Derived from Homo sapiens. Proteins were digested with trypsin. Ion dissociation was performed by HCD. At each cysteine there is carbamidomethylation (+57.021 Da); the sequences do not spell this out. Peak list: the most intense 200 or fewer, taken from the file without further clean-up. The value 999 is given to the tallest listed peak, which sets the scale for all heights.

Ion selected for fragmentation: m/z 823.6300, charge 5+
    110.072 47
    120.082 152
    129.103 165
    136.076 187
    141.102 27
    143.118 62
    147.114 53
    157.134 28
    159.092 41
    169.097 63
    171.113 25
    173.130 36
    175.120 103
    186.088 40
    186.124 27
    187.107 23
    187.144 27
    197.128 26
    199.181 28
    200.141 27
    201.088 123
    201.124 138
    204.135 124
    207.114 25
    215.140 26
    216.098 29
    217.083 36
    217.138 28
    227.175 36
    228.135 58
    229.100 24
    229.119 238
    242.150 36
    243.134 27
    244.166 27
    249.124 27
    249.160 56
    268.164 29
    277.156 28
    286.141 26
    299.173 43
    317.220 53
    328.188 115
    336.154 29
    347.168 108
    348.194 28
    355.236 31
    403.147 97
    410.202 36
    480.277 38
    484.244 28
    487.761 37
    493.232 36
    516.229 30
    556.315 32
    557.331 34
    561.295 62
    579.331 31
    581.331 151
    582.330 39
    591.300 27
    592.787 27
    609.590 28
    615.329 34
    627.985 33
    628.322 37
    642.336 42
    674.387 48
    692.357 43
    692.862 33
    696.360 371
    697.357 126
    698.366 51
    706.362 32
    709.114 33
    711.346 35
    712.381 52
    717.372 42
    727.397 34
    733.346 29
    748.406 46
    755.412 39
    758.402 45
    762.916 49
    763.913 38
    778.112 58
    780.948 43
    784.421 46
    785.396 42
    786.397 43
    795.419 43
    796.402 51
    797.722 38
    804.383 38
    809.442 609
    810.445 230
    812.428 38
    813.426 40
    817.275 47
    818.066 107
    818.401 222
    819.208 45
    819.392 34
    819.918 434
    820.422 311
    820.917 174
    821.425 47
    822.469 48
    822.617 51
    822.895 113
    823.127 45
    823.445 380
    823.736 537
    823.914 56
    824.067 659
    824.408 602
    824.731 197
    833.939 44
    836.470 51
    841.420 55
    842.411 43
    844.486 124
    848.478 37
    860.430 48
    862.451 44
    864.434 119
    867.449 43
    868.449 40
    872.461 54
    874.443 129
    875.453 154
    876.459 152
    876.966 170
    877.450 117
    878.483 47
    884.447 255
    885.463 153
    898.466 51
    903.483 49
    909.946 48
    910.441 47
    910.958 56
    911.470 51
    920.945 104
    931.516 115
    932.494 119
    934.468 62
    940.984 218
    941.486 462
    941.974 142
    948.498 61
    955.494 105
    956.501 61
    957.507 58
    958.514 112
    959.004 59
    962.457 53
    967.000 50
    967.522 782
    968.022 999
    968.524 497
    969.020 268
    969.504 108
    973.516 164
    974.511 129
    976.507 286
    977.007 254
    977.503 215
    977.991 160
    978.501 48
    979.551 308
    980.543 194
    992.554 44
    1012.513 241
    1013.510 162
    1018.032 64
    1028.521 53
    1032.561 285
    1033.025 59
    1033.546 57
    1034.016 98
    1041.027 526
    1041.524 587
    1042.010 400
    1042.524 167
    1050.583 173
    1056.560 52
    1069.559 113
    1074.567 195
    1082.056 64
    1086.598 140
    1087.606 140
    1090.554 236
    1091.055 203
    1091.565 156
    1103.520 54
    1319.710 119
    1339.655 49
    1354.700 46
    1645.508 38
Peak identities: 147.114 is y1 +K, 204.135 is y2 +G, 317.220 is y3 +L, 480.277 is y4 +Y, 581.331 is y5 +T, 696.360 is y6 +D, 809.442 is y7 +L, 979.551 is y9 +GI, 1050.583 is y10 +A, 833.939 is y15 2+, 967.522 is y18 2+ +PAV, 277.156 is b2 +LY, 348.194 is b3 +A, 712.381 is b6 +VHQ, 841.420 is b7 +E, 819.918 is b15 2+, 940.984 is b17 2+ +IE, 976.507 is b18 2+ +A, 1041.027 is b19 2+ +E, 1090.554 is b20 2+ +V, 129.103 is y1-H2O, 186.124 is y2-H2O, 187.107 is y2-NH3, 1032.561 is y10-H2O, 1033.546 is y10-NH3, 958.514 is y18-H2O 2+, 959.004 is y18-NH3 2+, 867.449 is b16-H2O 2+, 1082.056 is b20-NH3 2+, 249.160 is a2, 813.426 is a7, 141.102 is PA-CO internal, 143.118 is AV-CO internal, 169.097 is PA internal, 171.113 is AV internal, 197.128 is VP internal, 199.181 is IL-CO internal, 201.088 is EA internal, 201.124 is LD-CO internal, 215.140 is IE-CO internal, 217.083 is DT internal, 227.175 is IL internal, 229.119 is LD internal, 242.150 is AGI internal, 243.134 is IE internal, 268.164 is VPA internal, 286.141 is GLD internal, 355.236 is AGIL internal, 493.232 is LDTY internal, 110.072 is Imm-H, 136.076 is Imm-Y, 582.330 is y5 isotope, 697.357 is y6 isotope, 698.366 is y6 2nd isotope, 810.445 is y7 isotope, 820.422 is b15 2+ isotope, 820.917 is b15 2+ 2nd isotope, 821.425 is b15 2+ 3rd isotope, 941.486 is b17 2+ isotope, 968.022 is y18 2+ isotope, 968.524 is y18 2+ 2nd isotope, 969.020 is y18 2+ 3rd isotope, 977.007 is b18 2+ isotope, 977.503 is b18 2+ 2nd isotope, 1041.524 is b19 2+ isotope, 1091.055 is b20 2+ isotope, 1091.565 is b20 2+ 2nd isotope
Interpretation: LYAVHQEGNKNVGLDIEAEVPAVKDMLEAGILDTYLGK via the M+1 peak
Match confidence: 90%
PTMs: none
Theoretical neutral mass: 4112.1140 Da
Matched intensity: 49%
Backbone bonds with an ion: 19 of 37
Species: Homo sapiens